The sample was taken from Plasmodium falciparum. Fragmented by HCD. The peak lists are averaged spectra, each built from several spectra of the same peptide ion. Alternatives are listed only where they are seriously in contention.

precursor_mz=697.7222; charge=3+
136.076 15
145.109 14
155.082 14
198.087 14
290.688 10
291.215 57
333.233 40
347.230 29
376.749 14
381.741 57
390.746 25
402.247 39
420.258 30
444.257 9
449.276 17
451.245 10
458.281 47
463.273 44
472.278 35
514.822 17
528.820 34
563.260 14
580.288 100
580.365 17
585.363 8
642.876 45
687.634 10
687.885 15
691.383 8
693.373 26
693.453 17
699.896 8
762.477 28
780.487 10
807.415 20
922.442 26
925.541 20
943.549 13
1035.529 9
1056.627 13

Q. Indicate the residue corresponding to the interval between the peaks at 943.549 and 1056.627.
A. Delta = 113.078; match: leucine or isoleucine (L/I) (residue mass 113.084).

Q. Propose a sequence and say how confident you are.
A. (itraq4)-K(itraq4)YISYLLDNLC(cam)EK(itraq4)
Assignment confidence: 0.99

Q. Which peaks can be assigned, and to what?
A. imm Y 136.076, tag ion 145.109, b2^2 290.688, y1 291.215, b3^2 347.230, b4-18^2 381.741, b4^2 390.746, y2-18 402.247, y2 420.258, b5-18^2 463.273, b5^2 472.278, b6^2 528.820, y3-17 563.260, y3 580.288, b2 580.365, b7^2 585.363, b8^2 642.876, b9-17^2 691.383, y4 693.373, b3 693.453, b9^2 699.896, b4-18 762.477, b4 780.487, y5 807.415, y6 922.442, b5-18 925.541, b5 943.549, y7 1035.529, b6 1056.627

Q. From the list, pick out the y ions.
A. y1, y2, y3, y4, y5, y6 and y7.

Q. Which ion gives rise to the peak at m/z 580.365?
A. m/z 580.365 is identified as b2, representing the first 2 residues (KY), charge 1+.